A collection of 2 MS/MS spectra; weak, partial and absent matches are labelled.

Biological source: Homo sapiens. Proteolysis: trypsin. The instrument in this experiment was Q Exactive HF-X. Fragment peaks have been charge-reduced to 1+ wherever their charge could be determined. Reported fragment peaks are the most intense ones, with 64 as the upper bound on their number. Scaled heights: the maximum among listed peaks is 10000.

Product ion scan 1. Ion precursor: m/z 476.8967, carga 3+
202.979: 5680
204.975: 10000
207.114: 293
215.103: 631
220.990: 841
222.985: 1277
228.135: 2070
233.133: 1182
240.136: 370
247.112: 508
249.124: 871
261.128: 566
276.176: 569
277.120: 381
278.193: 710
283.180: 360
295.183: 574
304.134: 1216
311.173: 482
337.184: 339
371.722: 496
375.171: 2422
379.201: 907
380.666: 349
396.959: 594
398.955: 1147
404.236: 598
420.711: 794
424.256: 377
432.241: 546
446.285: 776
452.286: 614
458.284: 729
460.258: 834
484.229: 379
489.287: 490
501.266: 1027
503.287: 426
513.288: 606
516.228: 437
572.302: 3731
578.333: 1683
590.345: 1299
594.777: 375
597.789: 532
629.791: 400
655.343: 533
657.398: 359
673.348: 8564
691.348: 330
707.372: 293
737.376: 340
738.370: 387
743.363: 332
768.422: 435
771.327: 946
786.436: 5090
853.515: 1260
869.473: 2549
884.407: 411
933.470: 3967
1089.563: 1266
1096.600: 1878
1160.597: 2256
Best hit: AVAGVM(ox)ITAS(ph)HNR(+6)
Estimated probability: 98%
Precursor error: -0.4 ppm
Peak identities: 228.135 (VAG internal), 295.183 (y2), 304.134 (GVM(ox) internal), 375.171 (AGVM(ox) internal), 432.241 (y3), 484.229 (y8-64^2), 501.266 (y4-98), 516.228 (y8^2), 572.302 (y5-98), 597.789 (y11-64^2), 629.791 (y11^2), 673.348 (y6-98), 771.327 (y6), 786.436 (y7-98), 884.407 (y7), 933.470 (y8-98), 1089.563 (y10-98), 1160.597 (y11-98)

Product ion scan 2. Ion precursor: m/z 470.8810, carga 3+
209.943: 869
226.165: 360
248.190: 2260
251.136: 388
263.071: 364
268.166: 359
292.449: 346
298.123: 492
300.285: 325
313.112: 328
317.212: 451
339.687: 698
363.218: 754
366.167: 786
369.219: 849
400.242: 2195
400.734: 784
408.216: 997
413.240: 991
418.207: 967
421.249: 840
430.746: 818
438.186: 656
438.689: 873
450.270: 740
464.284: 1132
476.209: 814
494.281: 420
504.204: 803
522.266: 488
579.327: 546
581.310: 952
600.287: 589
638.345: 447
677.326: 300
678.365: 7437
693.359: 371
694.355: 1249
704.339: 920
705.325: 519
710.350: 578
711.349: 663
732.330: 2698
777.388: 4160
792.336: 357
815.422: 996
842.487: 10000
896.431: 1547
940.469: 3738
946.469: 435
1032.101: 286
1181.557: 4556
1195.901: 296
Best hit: ISS(ph)PMHPSAGGQR(+6)
Estimated probability: 55%
Lower-ranked matches: IS(ph)SPMHPSAGGQR(+6) (prob. 40%)
Peak identities for the leading candidate: 339.687 (y7^2), 366.167 (PMH internal), 408.216 (y8^2), 494.281 (y5), 522.266 (y10^2), 581.310 (y6), 600.287 (y12-98^2), 678.365 (y7), 815.422 (y8), 946.469 (y9)